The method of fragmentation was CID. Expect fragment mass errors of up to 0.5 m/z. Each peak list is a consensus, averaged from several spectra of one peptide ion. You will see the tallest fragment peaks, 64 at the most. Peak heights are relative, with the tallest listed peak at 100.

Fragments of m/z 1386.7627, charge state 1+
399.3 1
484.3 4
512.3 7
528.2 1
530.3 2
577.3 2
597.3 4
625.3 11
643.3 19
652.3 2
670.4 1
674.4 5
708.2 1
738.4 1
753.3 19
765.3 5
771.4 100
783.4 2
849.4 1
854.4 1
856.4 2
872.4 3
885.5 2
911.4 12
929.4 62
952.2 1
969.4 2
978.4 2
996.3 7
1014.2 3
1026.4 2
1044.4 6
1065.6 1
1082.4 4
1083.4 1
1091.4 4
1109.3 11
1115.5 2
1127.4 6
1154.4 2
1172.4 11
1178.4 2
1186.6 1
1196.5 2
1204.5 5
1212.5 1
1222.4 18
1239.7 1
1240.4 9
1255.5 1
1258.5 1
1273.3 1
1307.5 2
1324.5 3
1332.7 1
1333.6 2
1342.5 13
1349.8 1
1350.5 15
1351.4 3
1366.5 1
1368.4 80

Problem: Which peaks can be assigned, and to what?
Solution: 771.4 -> y7+; 872.4 -> y8+; 929.4 -> y9+; 1044.4 -> y10+; 1172.4 -> y12+; 1240.4 -> b13+; 911.4 -> y9-H2O+; 996.3 -> b11-H2O+; 1109.3 -> b12-H2O+; 1222.4 -> b13-H2O+; 1368.4 -> precursor-H2O+

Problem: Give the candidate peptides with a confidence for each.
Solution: LTGADGTPPGFLLK
Confidence: 0.99

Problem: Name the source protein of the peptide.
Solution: Mitochondrial 2-oxoglutarate/malate carrier protein (Slc25a11, P97700), residues 109 to 122.